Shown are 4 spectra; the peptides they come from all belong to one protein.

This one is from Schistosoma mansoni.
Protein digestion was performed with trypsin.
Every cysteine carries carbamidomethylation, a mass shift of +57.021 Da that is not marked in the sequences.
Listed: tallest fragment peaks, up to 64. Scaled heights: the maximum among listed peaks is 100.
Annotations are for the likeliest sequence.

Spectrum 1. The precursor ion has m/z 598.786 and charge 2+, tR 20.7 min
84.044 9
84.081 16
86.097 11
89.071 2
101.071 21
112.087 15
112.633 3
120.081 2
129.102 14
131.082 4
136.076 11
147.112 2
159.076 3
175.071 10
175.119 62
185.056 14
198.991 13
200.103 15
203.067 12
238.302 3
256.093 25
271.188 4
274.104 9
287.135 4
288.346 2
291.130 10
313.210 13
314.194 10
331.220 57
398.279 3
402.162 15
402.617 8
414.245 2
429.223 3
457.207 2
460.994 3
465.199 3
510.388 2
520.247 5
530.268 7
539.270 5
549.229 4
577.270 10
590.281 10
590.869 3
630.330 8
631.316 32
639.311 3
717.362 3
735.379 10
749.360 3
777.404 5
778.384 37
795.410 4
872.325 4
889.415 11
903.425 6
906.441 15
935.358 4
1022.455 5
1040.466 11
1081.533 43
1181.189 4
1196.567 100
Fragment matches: [(175.119, "y1 +R"), (331.220, "y2 +R"), (795.410, "y6"), (1081.533, "y9 +SAQ"), (203.067, "b2 +DS"), (274.104, "b3 +A"), (402.162, "b4 +Q"), (549.229, "b5 +F"), (1022.455, "b9"), (313.210, "y2-18"), (314.194, "y2-17"), (429.223, "y3-17"), (530.268, "y4-17"), (630.330, "y5-18"), (631.316, "y5-17"), (777.404, "y6-18"), (778.384, "y6-17"), (906.441, "y7-17"), (185.056, "b2-18"), (256.093, "b3-18"), (175.071, "a2"), (1196.567, "precursor"), (131.082, "SA-28 internal"), (159.076, "SA internal"), (200.103, "AQ internal"), (287.135, "SAQ internal"), (465.199, "FTTD internal"), (84.044, "imm Q-17"), (101.071, "imm Q"), (112.087, "imm R-17"), (120.081, "imm F")]
Possible sequences:
  DSAQFTTDRR (confidence 99%)

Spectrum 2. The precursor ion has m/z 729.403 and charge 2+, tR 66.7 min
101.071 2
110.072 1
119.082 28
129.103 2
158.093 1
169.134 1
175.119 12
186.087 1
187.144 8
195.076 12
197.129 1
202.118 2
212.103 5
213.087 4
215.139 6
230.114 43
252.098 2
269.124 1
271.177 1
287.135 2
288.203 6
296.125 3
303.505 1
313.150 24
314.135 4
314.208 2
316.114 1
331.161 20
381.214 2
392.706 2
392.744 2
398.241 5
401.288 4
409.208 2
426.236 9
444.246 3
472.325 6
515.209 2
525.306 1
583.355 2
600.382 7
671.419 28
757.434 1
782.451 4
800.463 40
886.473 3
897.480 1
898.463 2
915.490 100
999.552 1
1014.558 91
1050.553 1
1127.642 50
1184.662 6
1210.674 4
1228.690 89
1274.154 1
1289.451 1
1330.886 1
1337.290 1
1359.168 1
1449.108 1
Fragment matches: [(175.119, "y1 +R"), (288.203, "y2 +L"), (401.288, "y3 +L"), (472.325, "y4 +A"), (600.382, "y5 +Q"), (671.419, "y6 +A"), (800.463, "y7 +E"), (915.490, "y8 +D"), (1014.558, "y9 +V"), (1127.642, "y10 +L"), (1228.690, "y11 +T"), (230.114, "b2 +TQ"), (331.161, "b3 +T"), (444.246, "b4 +L"), (158.093, "y1-17"), (271.177, "y2-17"), (583.355, "y5-17"), (782.451, "y7-18"), (897.480, "y8-18"), (898.463, "y8-17"), (1210.674, "y11-18"), (212.103, "b2-18"), (213.087, "b2-17"), (313.150, "b3-18"), (314.135, "b3-17"), (426.236, "b4-18"), (525.306, "b5-18"), (202.118, "a2"), (187.144, "TL-28 internal"), (197.129, "TL-18 internal"), (215.139, "TL internal"), (314.208, "TLV internal"), (316.114, "DEA internal"), (101.071, "imm Q")]
Possible sequences:
  TQTLVDEAQALLR (confidence 99%)

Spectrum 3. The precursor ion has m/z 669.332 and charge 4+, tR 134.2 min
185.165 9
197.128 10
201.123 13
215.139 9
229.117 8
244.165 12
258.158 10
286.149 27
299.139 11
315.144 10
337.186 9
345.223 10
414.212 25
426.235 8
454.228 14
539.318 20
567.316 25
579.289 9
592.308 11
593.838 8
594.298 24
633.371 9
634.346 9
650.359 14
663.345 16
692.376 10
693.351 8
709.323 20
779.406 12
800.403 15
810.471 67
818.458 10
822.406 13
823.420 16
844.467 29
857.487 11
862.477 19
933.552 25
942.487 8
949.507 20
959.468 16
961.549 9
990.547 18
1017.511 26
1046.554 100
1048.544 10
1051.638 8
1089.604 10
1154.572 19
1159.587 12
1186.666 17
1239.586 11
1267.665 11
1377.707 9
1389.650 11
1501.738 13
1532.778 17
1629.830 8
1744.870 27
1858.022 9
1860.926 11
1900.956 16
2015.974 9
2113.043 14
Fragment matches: [(594.298, "y4"), (709.323, "y5 +D"), (822.406, "y6 +L"), (959.468, "y7 +H"), (1159.587, "y9 +IS"), (1501.738, "y12 +LND"), (1629.830, "y13 +K"), (1744.870, "y14 +D"), (1900.956, "y16 +GV"), (2015.974, "y17 +D"), (2113.043, "y18 +P")]
Possible sequences:
  IGDLYPDGVDKLNDISHLDQQYR (confidence 99%)

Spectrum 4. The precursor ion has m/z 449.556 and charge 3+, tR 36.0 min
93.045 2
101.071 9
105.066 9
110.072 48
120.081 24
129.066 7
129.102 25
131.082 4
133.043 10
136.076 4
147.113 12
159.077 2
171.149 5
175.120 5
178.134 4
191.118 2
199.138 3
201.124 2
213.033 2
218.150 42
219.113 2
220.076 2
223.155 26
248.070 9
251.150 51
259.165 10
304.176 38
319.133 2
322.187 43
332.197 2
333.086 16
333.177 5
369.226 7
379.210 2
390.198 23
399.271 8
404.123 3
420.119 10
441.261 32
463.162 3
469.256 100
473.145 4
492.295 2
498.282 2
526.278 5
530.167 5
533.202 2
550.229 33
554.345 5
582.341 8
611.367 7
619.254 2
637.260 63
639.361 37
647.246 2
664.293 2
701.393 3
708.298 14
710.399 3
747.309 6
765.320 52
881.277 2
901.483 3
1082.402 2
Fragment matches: [(147.113, "y1 +K"), (218.150, "y2 +A"), (333.177, "y3 +D"), (390.198, "y4 +G"), (550.229, "y5 +C"), (637.260, "y6 +S"), (319.133, "y6^2"), (708.298, "y7 +A"), (765.320, "y8 +G"), (251.150, "b2 +HL"), (322.187, "b3 +A"), (469.256, "b4 +F"), (582.341, "b5 +I"), (639.361, "b6 +G"), (710.399, "b7 +A"), (129.102, "y1-18"), (201.124, "y2-17"), (533.202, "y5-17"), (619.254, "y6-18"), (747.309, "y8-18"), (304.176, "b3-18"), (223.155, "a2"), (441.261, "a4"), (554.345, "a5"), (611.367, "a6"), (101.071, "GA-28 internal"), (129.066, "GA internal"), (131.082, "AS-28 internal"), (159.077, "AS internal"), (191.118, "AF-28 internal"), (219.113, "AF internal"), (220.076, "SC-28 internal"), (248.070, "SC internal"), (332.197, "LAF internal"), (333.086, "CGD internal"), (404.123, "CGDA internal"), (420.119, "SCGD internal"), (110.072, "imm H"), (120.081, "imm F"), (133.043, "imm C(cam)")]
Possible sequences:
  HLAFIGASCGDAK (confidence 99%)

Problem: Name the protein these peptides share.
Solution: Dolichyl-diphosphooligosaccharide--protein glycosyltransferase subunit 1 (A0A3Q0KK07).

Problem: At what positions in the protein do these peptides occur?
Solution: HLAFIGASCGDAK (57-69), TQTLVDEAQALLR (446-458), DSAQFTTDRR (479-488), IGDLYPDGVDKLNDISHLDQQYR (508-530).

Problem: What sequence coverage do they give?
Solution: 59 of its 578 residues (10%).